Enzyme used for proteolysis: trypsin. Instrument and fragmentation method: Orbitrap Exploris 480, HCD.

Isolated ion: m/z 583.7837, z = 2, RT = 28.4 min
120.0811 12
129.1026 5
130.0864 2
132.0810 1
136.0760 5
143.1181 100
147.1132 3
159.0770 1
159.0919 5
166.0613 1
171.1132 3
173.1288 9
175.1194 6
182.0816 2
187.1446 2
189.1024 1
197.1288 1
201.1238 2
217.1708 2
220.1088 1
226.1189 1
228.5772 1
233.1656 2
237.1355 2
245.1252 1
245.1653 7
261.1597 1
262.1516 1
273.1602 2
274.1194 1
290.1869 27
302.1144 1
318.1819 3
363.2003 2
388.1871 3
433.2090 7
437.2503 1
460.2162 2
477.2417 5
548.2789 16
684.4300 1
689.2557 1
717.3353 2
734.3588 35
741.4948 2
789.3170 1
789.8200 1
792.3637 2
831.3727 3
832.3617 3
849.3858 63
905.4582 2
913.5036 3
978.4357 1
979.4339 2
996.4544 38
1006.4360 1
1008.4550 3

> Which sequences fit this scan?
1. (+57.02)-LFDWANTSR (confidence 85%)

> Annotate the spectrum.
ion	m/z
immonium F	120.08
a1	143.12
immonium W	159.09
b1	171.11
y1	175.12
y2-NH3	245.13
y2	262.15
int. DW-CO	274.12
a2	290.19
int. DW	302.11
b2	318.18
y3	363.20
b3	433.21
y4-NH3	460.22
y4	477.24
y5	548.28
y6-NH3	717.34
y6	734.36
y7-H2O	831.37
y7-NH3	832.36
y7	849.39
y8-H2O	978.44
y8-NH3	979.43
y8	996.45